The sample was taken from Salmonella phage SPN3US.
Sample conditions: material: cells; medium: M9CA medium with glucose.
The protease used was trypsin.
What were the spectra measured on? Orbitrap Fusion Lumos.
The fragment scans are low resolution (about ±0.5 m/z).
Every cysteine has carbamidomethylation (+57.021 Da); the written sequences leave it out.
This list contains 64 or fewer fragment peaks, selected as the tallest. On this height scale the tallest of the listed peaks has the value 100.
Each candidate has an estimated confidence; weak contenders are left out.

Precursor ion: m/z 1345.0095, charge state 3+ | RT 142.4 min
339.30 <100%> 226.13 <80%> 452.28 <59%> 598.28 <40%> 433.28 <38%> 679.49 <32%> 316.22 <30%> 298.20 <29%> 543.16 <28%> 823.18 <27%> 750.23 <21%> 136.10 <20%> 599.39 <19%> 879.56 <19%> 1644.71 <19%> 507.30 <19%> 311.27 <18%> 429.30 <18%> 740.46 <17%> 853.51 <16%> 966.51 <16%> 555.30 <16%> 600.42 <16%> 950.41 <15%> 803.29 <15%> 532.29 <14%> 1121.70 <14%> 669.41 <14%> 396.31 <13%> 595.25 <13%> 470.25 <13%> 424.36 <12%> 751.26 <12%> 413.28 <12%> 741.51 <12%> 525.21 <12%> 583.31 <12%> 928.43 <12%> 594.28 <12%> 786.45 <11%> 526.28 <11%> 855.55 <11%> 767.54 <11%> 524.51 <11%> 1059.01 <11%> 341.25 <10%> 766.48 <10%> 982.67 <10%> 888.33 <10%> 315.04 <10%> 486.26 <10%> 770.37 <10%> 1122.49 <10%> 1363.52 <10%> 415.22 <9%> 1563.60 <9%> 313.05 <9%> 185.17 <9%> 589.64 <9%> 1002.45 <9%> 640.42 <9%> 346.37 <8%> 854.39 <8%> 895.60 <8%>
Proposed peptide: TTLLNPYFGEFGGM(ox)YVPQILMPALNQLEEAFVSAQK
Probability: 0.75
Alternative assignments: TTLLNPYFGEFGGMYVPQILM(ox)PALNQLEEAFVSAQK, probability 0.10
Ion assignments for the leading candidate: 346.37 y3 | 433.28 y4 | 532.29 y5 | 679.49 y6 | 750.23 y7 | 879.56 y8 | 1121.70 y10 | 1363.52 y12 | 1644.71 y15 | 823.18 y15²⁺ | 316.22 b3 | 429.30 b4 | 543.16 b5 | 640.42 b6 | 803.29 b7 | 950.41 b8 | 415.22 y4-H2O | 185.17 b2-H2O | 298.20 b3-H2O | 525.21 b5-H2O | 786.45 b7-NH3 | 136.10 Y immonium | 751.26 y7 iso1